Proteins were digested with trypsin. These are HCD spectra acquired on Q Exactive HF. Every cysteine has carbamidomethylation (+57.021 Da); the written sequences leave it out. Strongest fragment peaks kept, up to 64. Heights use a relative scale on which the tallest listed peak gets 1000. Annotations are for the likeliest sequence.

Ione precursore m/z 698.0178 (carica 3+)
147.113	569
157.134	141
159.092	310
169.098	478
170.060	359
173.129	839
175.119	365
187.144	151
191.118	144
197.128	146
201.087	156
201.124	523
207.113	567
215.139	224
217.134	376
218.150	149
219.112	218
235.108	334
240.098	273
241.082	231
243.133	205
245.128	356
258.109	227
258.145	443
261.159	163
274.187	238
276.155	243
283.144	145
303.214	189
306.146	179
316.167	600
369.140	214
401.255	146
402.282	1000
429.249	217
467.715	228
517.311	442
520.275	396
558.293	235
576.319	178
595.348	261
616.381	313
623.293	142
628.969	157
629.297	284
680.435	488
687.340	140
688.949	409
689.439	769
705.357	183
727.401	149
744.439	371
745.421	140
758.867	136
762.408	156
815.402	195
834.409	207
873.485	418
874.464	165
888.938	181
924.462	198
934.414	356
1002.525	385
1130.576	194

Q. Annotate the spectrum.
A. y1 +K 147.113; y2 +R 303.214; y3 +V 402.282; y4 +D 517.311; y5 +V 616.381; y6 +Q 744.439; y7 +E 873.485; y8 +E 1002.525; y9 +Q 1130.576; y12^2 +EEQ 758.867; y13^2 +L 815.402; y14^2 +F 888.938; y15^2 +A 924.462; b2 +FP 245.128; b3 +A 316.167; b5 +FL 576.319; b6 +E 705.357; b7 +E 834.409; y6-NH3 727.401; b6-H2O 687.340; a2 217.134; int PAFL 429.249; int PAFLE 558.293

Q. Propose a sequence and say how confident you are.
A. FPAFLEEQQEEQVDVRK, almost certain, 99%

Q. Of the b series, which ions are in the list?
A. b2, b3, b5, b6 and b7.

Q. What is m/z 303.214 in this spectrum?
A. The m/z 303.214 peak is y2, meaning the last 2 residues (RK), charge 1+.